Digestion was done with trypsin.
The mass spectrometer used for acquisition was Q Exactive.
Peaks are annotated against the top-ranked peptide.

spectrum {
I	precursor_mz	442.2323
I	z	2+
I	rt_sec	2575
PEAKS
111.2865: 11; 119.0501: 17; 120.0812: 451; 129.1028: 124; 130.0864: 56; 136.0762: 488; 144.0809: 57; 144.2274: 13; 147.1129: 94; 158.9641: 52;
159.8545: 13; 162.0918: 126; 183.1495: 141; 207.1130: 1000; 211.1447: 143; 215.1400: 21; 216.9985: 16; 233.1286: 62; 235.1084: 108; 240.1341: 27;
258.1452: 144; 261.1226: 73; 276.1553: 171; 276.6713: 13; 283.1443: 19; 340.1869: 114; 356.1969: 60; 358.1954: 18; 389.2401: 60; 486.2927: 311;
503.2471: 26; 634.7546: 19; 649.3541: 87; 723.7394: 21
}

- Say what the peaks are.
  147.1129	y_1 +K
276.1553	y_2 +E
389.2401	y_3 +L
486.2927	y_4 +P
649.3541	y_5 +Y
235.1084	b_2 +SF
129.1028	y_1-H2O
130.0864	y_1-NH3
258.1452	y_2-H2O
207.1130	a_2
183.1495	int PL-CO
211.1447	int PL
233.1286	int YP-CO
261.1226	int YP
340.1869	int PLE
503.2471	int YPLE
120.0812	F immonium
136.0762	Y immonium

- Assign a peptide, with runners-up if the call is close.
  SFYPLEK [0.99]

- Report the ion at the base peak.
  The peak at m/z 207.1130 is a_2: the first 2 residues (SF), charge 1+, minus CO.